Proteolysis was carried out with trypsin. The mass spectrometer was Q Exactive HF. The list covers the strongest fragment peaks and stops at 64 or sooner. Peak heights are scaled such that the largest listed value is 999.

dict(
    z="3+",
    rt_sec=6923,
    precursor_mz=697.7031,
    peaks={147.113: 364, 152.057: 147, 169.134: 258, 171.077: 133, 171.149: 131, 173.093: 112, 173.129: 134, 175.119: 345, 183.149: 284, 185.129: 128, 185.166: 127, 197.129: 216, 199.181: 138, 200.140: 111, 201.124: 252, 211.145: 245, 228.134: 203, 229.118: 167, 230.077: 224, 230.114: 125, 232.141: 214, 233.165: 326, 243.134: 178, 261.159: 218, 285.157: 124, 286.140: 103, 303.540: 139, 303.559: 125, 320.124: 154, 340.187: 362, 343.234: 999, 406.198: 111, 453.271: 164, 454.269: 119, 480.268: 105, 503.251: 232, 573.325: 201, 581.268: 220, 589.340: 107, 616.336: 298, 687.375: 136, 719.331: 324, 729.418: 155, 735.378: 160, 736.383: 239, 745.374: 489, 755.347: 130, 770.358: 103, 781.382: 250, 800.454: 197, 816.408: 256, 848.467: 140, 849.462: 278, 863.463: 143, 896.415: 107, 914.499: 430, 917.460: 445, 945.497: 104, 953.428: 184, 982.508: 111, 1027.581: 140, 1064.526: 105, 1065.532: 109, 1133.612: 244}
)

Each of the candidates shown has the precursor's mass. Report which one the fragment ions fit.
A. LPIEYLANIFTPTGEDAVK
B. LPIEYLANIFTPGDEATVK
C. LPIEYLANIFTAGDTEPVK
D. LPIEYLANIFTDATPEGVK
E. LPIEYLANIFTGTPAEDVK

Option C, LPIEYLANIFTAGDTEPVK. Totals of matched b and y ions: 11 for A, 11 for B, 14 for C, 11 for D and 11 for E.

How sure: 0.98
Explained peaks: 147.11 (y1), 183.15 (a2), 211.15 (b2), 230.11 (int TAG), 340.19 (int PIE), 343.23 (y3), 406.20 (int IEY), 453.27 (b4), 454.27 (y4-H2O), 503.25 (int PIEY), 573.33 (y5), 616.34 (b5), 687.38 (int PIEYLA), 729.42 (b6), 745.37 (y7), 800.45 (b7), 816.41 (y8), 914.50 (b8), 917.46 (y9), 1027.58 (b9), 1064.53 (y10), 1065.53 (y10 iso1)